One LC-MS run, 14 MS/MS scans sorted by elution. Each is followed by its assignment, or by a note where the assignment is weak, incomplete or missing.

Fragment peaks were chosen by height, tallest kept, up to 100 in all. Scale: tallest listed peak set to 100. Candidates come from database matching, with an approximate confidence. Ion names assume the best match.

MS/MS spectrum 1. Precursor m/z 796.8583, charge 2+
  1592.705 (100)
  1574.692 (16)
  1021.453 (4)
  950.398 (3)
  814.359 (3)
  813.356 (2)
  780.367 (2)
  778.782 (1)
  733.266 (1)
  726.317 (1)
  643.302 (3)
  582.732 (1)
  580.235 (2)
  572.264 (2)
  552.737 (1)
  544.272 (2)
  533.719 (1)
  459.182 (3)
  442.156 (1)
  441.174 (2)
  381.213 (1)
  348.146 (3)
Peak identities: y3+ +YAK (381.213) | y6+ +GC[Carbamidomethyl]Q (726.317) | y7+ +S (813.356) | y8+ +H (950.398) | y9+ +A (1021.453) | b4+ (459.182) | b5+ +L (572.264) | b6+ +A (643.302) | b7+ +H (780.367) | b4-H2O+ (441.174) | b4-NH3+ (442.156) | b10-H2O++ (533.719) | a5+ (544.272) | precursor+ (1592.705)
Best hit: ESNQLAHSGC[Carbamidomethyl]QYAK 90%

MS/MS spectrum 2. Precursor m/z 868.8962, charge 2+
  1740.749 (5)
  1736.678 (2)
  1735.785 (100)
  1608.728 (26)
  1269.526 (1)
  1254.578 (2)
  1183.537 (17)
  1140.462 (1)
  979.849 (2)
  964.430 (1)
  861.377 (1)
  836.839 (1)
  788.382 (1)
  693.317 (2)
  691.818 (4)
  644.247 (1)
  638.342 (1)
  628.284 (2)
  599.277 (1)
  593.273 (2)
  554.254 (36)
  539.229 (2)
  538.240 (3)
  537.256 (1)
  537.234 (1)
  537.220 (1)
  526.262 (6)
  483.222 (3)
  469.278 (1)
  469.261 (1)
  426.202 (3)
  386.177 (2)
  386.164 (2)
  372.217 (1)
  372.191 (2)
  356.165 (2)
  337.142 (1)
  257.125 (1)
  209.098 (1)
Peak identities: y4+ (469.278) | y11+ (1183.537) | y12+ +A (1254.578) | y13++ +Q (691.818) | y15+ +PE (1608.728) | b5+ (483.222) | b6+ +A (554.254) | b6-NH3+ (537.234) | a6+ (526.262)
Best hit: GAPEQAPPDSGTC[Carbamidomethyl]PPQK 90%

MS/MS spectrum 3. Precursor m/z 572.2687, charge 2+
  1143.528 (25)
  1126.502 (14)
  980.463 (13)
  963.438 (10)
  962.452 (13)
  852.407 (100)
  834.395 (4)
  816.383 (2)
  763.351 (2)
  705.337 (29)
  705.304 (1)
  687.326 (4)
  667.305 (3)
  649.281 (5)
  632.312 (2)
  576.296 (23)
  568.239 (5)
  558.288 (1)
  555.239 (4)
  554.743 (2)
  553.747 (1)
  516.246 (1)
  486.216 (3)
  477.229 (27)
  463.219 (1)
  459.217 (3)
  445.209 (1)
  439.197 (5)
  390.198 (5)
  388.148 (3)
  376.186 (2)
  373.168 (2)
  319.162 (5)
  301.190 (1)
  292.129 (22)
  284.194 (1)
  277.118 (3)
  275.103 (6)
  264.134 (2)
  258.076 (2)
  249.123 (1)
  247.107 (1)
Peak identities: y3+ +DGK (319.162) | y4+ +A (390.198) | y5+ +S (477.229) | y6+ +V (576.296) | y7+ +E (705.337) | y8+ +F (852.407) | y9+ +Q (980.463) | b2+ +YQ (292.129) | b3+ +F (439.197) | b4+ +E (568.239) | b5+ +V (667.305) | y4-NH3+ (373.168) | y5-H2O+ (459.217) | y6-H2O+ (558.288) | y7-H2O+ (687.326) | y8-H2O+ (834.395) | y9-H2O+ (962.452) | y9-NH3+ (963.438) | b2-NH3+ (275.103) | a2+ (264.134) | precursor+ (1143.528) | internal-FE-CO (249.123) | internal-FE (277.118) | internal-FEV (376.186) | internal-FEVS (463.219)
Best hit: YQFEVSADGK 99%

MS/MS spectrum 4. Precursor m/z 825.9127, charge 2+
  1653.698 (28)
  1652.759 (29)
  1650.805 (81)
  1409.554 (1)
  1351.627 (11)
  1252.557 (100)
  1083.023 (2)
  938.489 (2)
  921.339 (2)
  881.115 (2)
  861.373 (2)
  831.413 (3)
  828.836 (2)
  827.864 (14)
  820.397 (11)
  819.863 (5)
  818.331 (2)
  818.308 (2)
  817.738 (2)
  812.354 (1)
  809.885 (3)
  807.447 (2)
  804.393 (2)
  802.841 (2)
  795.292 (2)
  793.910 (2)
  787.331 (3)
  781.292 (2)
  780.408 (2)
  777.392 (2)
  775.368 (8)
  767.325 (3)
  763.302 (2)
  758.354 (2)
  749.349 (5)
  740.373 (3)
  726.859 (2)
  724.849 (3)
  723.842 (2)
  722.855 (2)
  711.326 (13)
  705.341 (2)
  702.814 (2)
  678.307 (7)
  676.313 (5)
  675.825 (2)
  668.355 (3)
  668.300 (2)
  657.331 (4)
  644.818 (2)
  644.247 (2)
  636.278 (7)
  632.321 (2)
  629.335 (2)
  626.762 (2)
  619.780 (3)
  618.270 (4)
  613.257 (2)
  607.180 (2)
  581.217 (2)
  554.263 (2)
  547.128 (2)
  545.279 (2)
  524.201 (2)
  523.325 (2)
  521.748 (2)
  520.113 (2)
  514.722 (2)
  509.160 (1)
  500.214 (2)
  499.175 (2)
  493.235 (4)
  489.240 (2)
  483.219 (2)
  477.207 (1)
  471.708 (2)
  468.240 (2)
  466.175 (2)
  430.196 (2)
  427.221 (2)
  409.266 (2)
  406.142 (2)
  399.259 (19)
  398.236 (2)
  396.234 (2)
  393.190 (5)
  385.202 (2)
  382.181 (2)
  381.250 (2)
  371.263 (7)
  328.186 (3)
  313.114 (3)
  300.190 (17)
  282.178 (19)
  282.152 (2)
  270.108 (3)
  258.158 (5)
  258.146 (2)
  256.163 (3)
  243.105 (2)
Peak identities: y3+ +AM[Oxidation]R (393.190) | y5+ +NE (636.278) | y6+ +I (749.349) | y7+ +A (820.397) | y11+ (1252.557) | y12+ +V (1351.627) | y12++ (676.313) | b3+ +VTV (300.190) | b4+ +V (399.259) | b7+ +PDG (668.355) | b8+ +Y (831.413) | y5-H2O+ (618.270) | b3-H2O+ (282.178) | b4-H2O+ (381.250) | a4+ (371.263) | precursor-CH4SO++ (793.910) | precursor+ (1650.805) | internal-PDG (270.108)
Best hit: VTVVPDGYAINEAM[Oxidation]R 99%

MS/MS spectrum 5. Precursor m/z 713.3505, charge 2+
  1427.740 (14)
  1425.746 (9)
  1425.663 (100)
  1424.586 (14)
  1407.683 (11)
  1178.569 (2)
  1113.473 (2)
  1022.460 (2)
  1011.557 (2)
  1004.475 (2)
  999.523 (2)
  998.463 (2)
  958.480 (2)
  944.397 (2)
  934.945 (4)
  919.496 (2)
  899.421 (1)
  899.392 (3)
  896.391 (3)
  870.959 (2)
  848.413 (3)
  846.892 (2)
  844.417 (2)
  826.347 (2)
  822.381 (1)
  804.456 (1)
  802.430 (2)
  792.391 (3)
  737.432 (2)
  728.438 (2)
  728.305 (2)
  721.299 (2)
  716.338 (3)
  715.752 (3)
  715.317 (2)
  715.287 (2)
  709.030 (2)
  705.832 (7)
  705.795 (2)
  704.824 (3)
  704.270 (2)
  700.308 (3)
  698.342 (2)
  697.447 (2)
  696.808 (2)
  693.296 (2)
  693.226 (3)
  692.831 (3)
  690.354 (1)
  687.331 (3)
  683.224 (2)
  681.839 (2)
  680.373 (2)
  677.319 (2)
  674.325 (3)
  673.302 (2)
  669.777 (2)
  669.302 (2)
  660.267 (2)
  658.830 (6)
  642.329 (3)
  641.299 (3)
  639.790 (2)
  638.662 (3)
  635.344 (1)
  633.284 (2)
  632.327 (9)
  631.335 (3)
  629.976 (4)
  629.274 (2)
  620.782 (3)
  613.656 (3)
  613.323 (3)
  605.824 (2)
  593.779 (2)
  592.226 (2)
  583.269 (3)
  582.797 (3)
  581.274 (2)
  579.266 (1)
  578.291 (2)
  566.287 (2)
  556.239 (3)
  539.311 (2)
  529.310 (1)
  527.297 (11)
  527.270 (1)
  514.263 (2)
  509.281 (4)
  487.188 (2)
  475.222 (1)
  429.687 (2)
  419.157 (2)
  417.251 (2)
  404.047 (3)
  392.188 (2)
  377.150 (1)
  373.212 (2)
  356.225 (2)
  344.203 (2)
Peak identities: y5+ (642.329) | b4+ (527.297) | b5+ +C[Carbamidomethyl] (687.331) | b7+ +PD (899.421) | y9-H2O++ (579.266) | b4-H2O+ (509.281)
Best hit: LHYLC[Carbamidomethyl]PDPWPK 90%

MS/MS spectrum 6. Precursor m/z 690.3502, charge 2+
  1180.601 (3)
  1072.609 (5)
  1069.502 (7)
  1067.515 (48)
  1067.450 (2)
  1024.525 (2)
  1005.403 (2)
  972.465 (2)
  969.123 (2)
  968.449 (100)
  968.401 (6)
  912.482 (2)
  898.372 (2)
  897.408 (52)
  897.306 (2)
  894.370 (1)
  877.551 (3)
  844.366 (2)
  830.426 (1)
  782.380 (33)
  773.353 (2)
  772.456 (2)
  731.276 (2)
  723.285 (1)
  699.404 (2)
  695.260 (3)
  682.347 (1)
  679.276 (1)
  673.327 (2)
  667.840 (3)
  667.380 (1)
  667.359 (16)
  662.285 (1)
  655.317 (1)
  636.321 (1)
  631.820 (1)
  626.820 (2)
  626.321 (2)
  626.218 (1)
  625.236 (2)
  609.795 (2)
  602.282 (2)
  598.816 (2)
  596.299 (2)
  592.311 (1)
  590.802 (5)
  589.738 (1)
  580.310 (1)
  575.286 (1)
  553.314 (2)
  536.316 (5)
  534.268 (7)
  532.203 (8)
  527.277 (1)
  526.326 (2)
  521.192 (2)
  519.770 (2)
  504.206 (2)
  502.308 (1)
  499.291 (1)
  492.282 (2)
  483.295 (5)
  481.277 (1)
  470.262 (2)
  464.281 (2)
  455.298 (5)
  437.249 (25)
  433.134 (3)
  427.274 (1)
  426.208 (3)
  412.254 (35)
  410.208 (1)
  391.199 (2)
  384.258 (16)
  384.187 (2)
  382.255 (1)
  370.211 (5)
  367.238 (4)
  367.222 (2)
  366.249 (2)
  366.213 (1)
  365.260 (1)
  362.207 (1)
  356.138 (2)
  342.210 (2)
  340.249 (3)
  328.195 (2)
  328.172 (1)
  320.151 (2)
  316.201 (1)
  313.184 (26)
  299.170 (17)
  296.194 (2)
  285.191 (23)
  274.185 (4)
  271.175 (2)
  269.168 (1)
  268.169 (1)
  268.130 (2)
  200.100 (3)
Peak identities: y2+ +VR (274.185) | y3+ +Y (437.249) | y4+ +V (536.316) | y5+ +M (667.359) | y6+ +D (782.380) | y7+ +D (897.408) | y8+ +A (968.449) | y9+ +V (1067.515) | y9++ (534.268) | y10+ +L (1180.601) | y10++ (590.802) | y11++ +A (626.321) | b3+ +GAA (200.100) | b4+ +L (313.184) | b5+ +V (412.254) | b6+ +A (483.295) | b9+ +DDM (844.366) | b7-H2O+ (580.310) | a4+ (285.191) | a5+ (384.258) | a6+ (455.298) | internal-VYV (362.207) | internal-ADDM (433.134) | y11++ isotope (626.820)
Best hit: GAALVADDMVYVR 99%

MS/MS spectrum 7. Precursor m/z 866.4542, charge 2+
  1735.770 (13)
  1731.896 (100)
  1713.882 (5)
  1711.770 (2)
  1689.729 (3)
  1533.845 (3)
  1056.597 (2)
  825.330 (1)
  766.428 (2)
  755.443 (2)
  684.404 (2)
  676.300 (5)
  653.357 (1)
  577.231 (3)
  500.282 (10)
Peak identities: y4+ (500.282) | y6+ +AI (684.404) | y7+ +A (755.443) | y10+ +STI (1056.597) | b5+ (577.231) | b6+ +V (676.300) | precursor+ (1731.896)
Best hit: [Gln->pyro-Glu]-QVNDHVSTIAAIPEVR 90%

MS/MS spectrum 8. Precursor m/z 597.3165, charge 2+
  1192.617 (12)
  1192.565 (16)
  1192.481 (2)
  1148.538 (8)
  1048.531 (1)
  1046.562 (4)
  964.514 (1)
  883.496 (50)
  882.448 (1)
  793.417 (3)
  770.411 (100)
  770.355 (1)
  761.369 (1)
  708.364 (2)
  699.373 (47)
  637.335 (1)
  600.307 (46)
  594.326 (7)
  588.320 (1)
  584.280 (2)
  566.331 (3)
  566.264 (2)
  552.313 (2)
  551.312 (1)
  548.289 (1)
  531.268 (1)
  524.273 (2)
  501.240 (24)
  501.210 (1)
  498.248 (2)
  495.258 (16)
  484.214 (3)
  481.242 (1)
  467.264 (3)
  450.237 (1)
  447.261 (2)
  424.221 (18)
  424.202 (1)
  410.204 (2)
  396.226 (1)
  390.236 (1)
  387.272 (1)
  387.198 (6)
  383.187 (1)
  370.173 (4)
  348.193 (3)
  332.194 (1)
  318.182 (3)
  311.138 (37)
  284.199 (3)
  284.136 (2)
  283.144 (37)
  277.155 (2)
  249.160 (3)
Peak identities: y3+ +PDR (387.198) | y4+ +N (501.240) | y5+ +V (600.307) | y6+ +V (699.373) | y7+ +A (770.411) | y8+ +I (883.496) | y9+ +Y (1046.562) | b2+ +FY (311.138) | b3+ +I (424.221) | b4+ +A (495.258) | b5+ +V (594.326) | y3-NH3+ (370.173) | y4-NH3+ (484.214) | a2+ (283.144) | a3+ (396.226) | a4+ (467.264) | a5+ (566.331) | internal-YI-CO (249.160) | internal-YI (277.155) | internal-YIA (348.193) | internal-YIAV (447.261)
Best hit: FYIAVVNPDR 99%

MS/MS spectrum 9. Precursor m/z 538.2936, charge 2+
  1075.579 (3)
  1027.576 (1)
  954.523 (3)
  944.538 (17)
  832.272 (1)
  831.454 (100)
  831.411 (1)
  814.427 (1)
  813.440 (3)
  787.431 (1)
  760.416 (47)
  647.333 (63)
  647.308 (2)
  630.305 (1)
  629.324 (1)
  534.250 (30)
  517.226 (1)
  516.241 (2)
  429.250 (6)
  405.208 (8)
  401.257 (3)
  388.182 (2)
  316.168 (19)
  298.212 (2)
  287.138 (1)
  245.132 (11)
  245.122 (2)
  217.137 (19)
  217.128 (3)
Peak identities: y3+ +TER (405.208) | y4+ +E (534.250) | y5+ +L (647.333) | y6+ +L (760.416) | y7+ +A (831.454) | y8+ +L (944.538) | b2+ +ML (245.132) | b3+ +A (316.168) | b4+ +L (429.250) | y2-NH3+ (287.138) | y3-NH3+ (388.182) | y4-H2O+ (516.241) | y4-NH3+ (517.226) | y5-H2O+ (629.324) | y5-NH3+ (630.305) | y7-H2O+ (813.440) | y7-NH3+ (814.427) | a2+ (217.137) | a4+ (401.257) | precursor+ (1075.579) | internal-LAL (298.212)
Best hit: MLALLETER 99%

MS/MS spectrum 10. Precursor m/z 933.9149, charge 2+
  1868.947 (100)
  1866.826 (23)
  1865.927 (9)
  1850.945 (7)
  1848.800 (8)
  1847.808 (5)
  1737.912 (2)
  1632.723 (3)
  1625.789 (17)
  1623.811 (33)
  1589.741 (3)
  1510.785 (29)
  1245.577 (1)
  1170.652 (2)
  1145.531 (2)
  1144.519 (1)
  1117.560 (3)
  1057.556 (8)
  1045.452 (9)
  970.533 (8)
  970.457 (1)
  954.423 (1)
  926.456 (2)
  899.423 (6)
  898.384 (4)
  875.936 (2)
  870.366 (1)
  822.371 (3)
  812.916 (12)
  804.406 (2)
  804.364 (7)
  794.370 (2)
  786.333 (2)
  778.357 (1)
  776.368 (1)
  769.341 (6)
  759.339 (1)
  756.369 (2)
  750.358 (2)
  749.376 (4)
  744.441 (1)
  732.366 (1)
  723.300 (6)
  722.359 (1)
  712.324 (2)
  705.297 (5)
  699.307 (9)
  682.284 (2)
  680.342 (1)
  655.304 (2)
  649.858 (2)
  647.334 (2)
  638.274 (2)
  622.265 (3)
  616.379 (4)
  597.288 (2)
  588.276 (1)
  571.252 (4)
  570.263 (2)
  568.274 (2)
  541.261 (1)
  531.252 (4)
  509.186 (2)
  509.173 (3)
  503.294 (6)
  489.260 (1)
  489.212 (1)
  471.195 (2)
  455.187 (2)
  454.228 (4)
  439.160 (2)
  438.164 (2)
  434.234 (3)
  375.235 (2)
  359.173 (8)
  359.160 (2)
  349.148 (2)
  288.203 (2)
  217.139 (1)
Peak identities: y4+ (434.234) | y5+ +Y (597.288) | y6+ +D (712.324) | y7+ +G (769.341) | y8+ +E (898.384) | y9+ +F (1045.452) | y10+ +V (1144.519) | y11+ +T (1245.577) | y14+ +NC[Carbamidomethyl]L (1632.723) | b3+ +AYN (349.148) | b4+ +C[Carbamidomethyl] (509.186) | b5+ +L (622.265) | b6+ +T (723.300) | b7+ +V (822.371) | b6-H2O+ (705.297) | b7-H2O+ (804.364) | precursor+ (1866.826)
Best hit: AYNC[Carbamidomethyl]LTVFEGDYSTAR 90%

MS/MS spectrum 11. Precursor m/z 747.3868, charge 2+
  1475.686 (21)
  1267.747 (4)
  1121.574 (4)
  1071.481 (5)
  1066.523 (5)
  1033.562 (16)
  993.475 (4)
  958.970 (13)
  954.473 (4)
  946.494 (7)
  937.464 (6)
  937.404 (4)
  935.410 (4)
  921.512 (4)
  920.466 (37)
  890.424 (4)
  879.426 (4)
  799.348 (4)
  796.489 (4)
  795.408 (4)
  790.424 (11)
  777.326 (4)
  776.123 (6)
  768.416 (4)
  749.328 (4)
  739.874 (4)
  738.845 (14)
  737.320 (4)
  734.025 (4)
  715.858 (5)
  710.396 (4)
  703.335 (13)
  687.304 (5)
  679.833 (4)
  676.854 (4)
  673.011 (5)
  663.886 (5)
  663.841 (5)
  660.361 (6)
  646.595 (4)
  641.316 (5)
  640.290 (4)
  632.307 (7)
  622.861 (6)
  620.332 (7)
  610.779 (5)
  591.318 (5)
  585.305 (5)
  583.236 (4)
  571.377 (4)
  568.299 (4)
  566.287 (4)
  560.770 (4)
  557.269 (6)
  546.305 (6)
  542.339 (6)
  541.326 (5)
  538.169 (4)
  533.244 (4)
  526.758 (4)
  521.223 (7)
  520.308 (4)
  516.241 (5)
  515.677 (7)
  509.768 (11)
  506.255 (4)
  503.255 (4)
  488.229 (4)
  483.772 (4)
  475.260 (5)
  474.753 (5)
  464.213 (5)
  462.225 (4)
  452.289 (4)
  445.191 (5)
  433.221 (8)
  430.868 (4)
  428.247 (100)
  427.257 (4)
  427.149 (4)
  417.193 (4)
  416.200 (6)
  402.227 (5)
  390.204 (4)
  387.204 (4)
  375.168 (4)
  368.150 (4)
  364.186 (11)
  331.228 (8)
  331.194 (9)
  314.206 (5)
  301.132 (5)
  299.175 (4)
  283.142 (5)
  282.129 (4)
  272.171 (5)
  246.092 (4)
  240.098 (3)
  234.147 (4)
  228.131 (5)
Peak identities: y2+ +SK (234.147) | y3+ +P (331.194) | y4+ +P (428.247) | y5+ +I (541.326) | y8+ +ESY (920.466) | y9+ +I (1033.562) | b7+ (703.335) | b10+ +SYI (1066.523) | y7-H2O++ (387.204) | b6-NH3+ (557.269) | b9-H2O+ (935.410) | internal-SYI (364.186)
Best hit: AAGNFIESYIPPSK 99%

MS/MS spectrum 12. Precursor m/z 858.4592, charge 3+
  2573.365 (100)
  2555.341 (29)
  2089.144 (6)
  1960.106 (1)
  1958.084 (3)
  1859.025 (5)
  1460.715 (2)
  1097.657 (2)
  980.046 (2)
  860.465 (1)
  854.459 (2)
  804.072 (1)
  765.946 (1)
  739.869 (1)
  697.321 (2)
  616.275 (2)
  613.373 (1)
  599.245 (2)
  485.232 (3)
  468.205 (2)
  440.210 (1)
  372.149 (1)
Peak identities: y10+ (1097.657) | y11++ +K (613.373) | y14++ +PAH (765.946) | y17+ +DVN (1859.025) | y18+ +V (1958.084) | y19+ +M (2089.144) | b3+ +QDQ (372.149) | b4+ +L (485.232) | b5+ +M (616.275) | b4-NH3+ (468.205) | b5-NH3+ (599.245) | b6-H2O+ (697.321) | precursor+ (2573.365)
Best hit: QDQLMVDVNPAHKPILQSADILK 90%

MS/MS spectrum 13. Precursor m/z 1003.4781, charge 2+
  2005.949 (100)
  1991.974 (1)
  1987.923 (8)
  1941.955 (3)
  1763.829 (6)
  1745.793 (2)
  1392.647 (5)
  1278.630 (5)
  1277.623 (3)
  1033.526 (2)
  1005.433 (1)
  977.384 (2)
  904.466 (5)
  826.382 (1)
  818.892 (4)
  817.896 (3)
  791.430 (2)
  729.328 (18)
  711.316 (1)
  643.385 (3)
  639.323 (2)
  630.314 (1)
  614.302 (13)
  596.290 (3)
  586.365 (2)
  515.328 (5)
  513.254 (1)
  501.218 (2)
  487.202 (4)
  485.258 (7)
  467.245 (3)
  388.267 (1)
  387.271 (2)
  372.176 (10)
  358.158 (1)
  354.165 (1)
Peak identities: y3+ +LVR (387.271) | y4+ +Q (515.328) | y5+ +A (586.365) | y6+ +G (643.385) | y8+ +NM[Oxidation] (904.466) | y11+ +PFE (1277.623) | y11++ (639.323) | y12+ +D (1392.647) | y14++ +LE (817.896) | y15+ +E (1763.829) | b3+ +EIE (372.176) | b4+ +L (485.258) | b5+ +E (614.302) | b6+ +D (729.328) | b7+ +P (826.382) | y11-H2O++ (630.314) | y15-H2O+ (1745.793) | b3-H2O+ (354.165) | b4-H2O+ (467.245) | b5-H2O+ (596.290) | b6-H2O+ (711.316) | precursor+ (2005.949) | internal-LED (358.158) | internal-ELED (487.202) | y11+ isotope (1278.630)
Best hit: EIELEDPFENM[Oxidation]GAQLVR 99%

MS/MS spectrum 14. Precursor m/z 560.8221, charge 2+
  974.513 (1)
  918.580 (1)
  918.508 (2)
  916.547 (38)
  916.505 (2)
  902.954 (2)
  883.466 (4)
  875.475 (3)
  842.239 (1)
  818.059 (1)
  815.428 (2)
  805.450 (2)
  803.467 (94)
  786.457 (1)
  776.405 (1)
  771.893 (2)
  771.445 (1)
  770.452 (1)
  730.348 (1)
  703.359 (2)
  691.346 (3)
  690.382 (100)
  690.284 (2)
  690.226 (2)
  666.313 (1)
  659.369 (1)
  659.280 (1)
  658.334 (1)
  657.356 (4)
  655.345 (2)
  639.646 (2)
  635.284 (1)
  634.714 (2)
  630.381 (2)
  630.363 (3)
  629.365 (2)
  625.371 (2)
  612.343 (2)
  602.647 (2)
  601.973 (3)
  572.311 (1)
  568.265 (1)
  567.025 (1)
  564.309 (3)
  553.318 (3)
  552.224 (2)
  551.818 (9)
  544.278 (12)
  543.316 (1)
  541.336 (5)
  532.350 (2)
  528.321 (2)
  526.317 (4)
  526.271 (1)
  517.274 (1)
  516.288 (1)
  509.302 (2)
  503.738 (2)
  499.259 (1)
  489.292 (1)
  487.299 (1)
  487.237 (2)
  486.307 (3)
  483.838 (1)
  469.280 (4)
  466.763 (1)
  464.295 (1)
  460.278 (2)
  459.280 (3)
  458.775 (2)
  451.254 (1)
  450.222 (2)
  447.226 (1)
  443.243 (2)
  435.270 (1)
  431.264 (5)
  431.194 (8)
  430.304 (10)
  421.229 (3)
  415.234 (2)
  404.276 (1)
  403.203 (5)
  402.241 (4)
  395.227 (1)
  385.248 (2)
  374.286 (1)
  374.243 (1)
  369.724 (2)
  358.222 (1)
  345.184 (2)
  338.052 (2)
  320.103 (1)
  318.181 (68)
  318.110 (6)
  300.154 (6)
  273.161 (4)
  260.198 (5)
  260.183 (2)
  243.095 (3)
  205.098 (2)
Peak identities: y2+ +LK (260.198) | y4+ +GL (430.304) | y6+ +ME (690.382) | y7+ +L (803.467) | y7++ (402.241) | y8+ +L (916.547) | y8++ (458.775) | b2+ +GF (205.098) | b3+ +L (318.181) | b4+ +L (431.264) | b6+ +ME (691.346) | y5-H2O+ (541.336) | y7-NH3+ (786.457) | b7-H2O+ (730.348) | precursor-H2O++ (551.818) | internal-EGL (300.154) | internal-MEG (318.110) | internal-FLL (374.243) | internal-LMEG (431.194)
Best hit: GFLLMEGLLK 75%; or GFLIMEGLLK 20%
I/L variants: identical fragment masses.

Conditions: The specimen is from Akkermansia muciniphila ATCC BAA-835. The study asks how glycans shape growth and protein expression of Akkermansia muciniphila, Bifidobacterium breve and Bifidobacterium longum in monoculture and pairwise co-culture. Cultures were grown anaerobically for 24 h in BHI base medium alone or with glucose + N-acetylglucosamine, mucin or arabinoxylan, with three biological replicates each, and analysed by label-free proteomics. Conditions of this sample: strain: ATCC BAA-835; treatment: monoculture; medium: BHI base medium; material: cell pellet; time: 24 h. Proteins were cut into peptides with trypsin. MS/MS acquired on timsTOF Pro.